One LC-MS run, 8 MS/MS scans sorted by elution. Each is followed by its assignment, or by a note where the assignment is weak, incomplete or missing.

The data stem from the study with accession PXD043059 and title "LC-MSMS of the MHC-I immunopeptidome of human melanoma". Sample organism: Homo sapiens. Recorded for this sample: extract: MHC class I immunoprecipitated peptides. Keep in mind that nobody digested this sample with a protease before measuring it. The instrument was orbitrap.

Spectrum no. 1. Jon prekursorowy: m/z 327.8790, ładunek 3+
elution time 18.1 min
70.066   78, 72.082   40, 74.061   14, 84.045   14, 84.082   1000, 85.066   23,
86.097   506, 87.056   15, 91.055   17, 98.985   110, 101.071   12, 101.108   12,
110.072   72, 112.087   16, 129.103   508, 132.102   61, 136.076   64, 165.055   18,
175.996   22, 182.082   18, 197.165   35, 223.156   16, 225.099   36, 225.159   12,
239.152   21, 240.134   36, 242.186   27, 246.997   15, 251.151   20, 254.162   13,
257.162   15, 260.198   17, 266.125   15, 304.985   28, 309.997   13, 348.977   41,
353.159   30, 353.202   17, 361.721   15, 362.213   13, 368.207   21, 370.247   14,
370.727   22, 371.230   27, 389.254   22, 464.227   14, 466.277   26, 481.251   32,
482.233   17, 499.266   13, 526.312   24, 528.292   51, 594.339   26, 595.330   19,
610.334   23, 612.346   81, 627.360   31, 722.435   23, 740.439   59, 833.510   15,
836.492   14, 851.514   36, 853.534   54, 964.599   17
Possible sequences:
1. KLKSHQKL, probability 0.95
Molecular formula: C44H80N14O11
Theoretical neutral mass: 980.6131 Da
Intensity explained: 59%
Bonds covered: 5 of 7
Annotation:
* 84.045 = imm Q-NH3
* 84.082 = imm K-NH3
* 86.097 = imm L/I
* 101.071 = imm Q
* 101.108 = a1+
* 110.072 = imm H
* 132.102 = y1+
* 225.159 = b2-NH3+
* 242.186 = b2+
* 260.198 = y2+
* 353.159 = internal SHQ
* 353.202 = b6-NH3++
* 361.721 = b6++
* 362.213 = y6-NH3++
* 370.247 = y3-H2O+
* 370.727 = y6++
* 371.230 = y3-NH3+
* 466.277 = internal LKSH
* 481.251 = internal KSHQ
* 594.339 = y5-H2O+
* 595.330 = y5-NH3+
* 612.346 = y5+
* 722.435 = b6+
* 740.439 = y6+
* 833.510 = b7-NH3+
* 836.492 = y7-NH3+
* 853.534 = y7+

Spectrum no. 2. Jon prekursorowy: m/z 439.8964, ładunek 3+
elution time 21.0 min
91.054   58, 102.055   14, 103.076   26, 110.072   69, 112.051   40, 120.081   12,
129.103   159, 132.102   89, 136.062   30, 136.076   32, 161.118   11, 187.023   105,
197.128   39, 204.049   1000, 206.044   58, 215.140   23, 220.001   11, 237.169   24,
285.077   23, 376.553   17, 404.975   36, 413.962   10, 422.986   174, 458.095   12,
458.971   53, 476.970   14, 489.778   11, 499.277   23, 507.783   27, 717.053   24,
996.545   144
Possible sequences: not identified

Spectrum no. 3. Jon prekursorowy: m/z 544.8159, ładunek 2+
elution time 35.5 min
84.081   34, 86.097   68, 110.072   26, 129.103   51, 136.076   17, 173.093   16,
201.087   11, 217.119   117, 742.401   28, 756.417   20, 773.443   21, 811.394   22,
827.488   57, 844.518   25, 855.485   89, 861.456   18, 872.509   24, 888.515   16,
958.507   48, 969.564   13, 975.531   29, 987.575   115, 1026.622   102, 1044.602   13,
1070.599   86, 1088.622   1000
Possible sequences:
1. LPYRRSVPT, probability 0.95
Molecular formula: C49H81N15O13
Theoretical neutral mass: 1087.6138 Da
Intensity explained: 72%
Bonds covered: 4 of 8
Annotation:
* 86.097 = imm L/I
* 136.076 = imm Y
* 217.119 = y2+
* 756.417 = b6-NH3+
* 773.443 = b6+
* 844.518 = a7+
* 855.485 = b7-NH3+
* 861.456 = y7-NH3+
* 872.509 = b7+
* 958.507 = y8-NH3+
* 969.564 = b8+
* 975.531 = y8+
* 1088.622 = p+

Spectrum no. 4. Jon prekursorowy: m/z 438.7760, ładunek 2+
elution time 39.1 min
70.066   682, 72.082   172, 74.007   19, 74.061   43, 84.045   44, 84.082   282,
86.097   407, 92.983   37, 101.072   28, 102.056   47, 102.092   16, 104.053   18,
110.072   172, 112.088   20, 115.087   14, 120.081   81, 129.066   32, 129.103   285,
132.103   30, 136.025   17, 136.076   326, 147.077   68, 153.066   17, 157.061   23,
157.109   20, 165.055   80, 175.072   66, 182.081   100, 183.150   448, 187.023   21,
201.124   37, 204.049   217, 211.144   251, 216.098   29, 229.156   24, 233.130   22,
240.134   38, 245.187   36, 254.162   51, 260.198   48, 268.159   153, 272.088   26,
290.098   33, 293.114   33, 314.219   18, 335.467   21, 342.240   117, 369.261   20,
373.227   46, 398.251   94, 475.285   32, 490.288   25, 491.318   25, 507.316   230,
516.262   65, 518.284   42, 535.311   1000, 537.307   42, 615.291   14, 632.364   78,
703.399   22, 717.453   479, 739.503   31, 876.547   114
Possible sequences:
1. RVAAHPIL, probability 0.70
2. something unlisted, probability 0.30
Annotation:
* 70.066 = imm P
* 72.082 = imm V
* 86.097 = imm L/I
* 110.072 = imm H
* 112.088 = imm R-NH3
* 132.103 = y1+
* 183.150 = internal PI-CO
* 211.144 = internal PI
* 245.187 = y2+
* 268.159 = b5++
* 342.240 = y3+
* 373.227 = b7++
* 398.251 = b4+
* 507.316 = a5+
* 518.284 = b5-NH3+
* 535.311 = b5+
* 632.364 = b6+
* 876.547 = p+

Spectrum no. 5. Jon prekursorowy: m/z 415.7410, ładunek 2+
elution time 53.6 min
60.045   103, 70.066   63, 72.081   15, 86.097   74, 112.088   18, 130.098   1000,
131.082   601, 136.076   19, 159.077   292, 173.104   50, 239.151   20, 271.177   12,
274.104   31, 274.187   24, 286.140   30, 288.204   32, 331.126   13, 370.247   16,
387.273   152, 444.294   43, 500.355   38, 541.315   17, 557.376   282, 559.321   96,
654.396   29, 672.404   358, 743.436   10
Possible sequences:
1. SADGIVRI, probability 0.98
Molecular formula: C35H63N11O12
Theoretical neutral mass: 829.4658 Da
Intensity explained: 61%
Bonds covered: 6 of 7
Annotation:
* 60.045 = a1+
* 72.081 = imm V
* 86.097 = imm L/I
* 112.088 = imm R-NH3
* 131.082 = a2+
* 159.077 = b2+
* 271.177 = y2-NH3+
* 274.104 = b3+
* 286.140 = internal DGI
* 288.204 = y2+
* 331.126 = b4+
* 370.247 = y3-NH3+
* 387.273 = y3+
* 500.355 = y4+
* 557.376 = y5+
* 654.396 = y6-H2O+
* 672.404 = y6+
* 743.436 = y7+

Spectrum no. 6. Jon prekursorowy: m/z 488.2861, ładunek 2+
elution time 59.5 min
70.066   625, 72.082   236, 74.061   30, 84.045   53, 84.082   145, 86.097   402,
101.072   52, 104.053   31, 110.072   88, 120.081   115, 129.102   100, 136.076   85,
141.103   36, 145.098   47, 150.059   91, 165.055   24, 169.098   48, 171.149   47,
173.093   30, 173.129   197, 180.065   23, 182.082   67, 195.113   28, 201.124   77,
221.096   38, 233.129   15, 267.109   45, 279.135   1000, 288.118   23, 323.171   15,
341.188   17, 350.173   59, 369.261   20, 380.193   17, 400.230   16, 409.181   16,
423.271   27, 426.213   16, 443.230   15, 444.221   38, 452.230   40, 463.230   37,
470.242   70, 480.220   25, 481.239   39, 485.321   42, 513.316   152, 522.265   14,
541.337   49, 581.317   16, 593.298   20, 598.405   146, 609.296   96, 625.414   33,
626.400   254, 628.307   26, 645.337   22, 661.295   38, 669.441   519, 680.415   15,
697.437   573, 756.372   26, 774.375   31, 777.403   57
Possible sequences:
1. RVGSIIAPY, probability 0.90
Molecular formula: C45H74N12O12
Theoretical neutral mass: 974.5549 Da
Intensity explained: 71%
Bonds covered: 5 of 8
Annotation:
* 70.066 = imm P
* 72.082 = imm V
* 86.097 = imm L/I
* 136.076 = imm Y
* 141.103 = internal AP-CO
* 169.098 = internal AP
* 173.129 = internal SI-CO
* 182.082 = y1+
* 201.124 = internal SI
* 279.135 = y2+
* 350.173 = y3+
* 400.230 = b4+
* 485.321 = a5+
* 513.316 = b5+
* 598.405 = a6+
* 626.400 = b6+
* 669.441 = a7+
* 680.415 = b7-NH3+
* 697.437 = b7+

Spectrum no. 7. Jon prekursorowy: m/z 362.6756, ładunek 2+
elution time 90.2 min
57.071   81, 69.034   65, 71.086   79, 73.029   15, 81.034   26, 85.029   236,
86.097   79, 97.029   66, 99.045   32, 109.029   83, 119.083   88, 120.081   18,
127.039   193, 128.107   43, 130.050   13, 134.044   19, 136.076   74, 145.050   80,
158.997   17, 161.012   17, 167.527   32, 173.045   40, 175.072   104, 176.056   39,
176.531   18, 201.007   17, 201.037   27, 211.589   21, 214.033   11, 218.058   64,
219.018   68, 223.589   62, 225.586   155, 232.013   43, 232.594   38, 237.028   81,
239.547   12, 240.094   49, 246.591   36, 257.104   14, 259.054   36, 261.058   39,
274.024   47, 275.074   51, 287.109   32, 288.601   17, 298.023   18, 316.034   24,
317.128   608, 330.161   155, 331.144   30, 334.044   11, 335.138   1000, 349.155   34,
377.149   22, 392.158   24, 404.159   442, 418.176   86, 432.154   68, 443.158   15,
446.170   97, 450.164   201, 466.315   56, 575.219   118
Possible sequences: unknown

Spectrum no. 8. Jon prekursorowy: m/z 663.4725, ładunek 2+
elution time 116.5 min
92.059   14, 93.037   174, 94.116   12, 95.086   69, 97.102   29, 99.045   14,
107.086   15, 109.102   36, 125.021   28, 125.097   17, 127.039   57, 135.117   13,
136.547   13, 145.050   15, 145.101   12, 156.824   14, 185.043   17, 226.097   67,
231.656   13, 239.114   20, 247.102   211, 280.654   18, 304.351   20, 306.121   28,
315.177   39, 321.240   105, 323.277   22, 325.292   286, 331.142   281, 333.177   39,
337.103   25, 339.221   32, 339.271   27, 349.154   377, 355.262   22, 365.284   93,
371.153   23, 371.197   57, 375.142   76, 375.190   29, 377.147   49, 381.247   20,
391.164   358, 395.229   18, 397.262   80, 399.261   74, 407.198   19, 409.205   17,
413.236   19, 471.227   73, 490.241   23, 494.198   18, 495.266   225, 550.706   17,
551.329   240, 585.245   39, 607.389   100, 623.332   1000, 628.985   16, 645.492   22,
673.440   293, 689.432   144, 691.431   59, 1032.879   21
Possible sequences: unidentified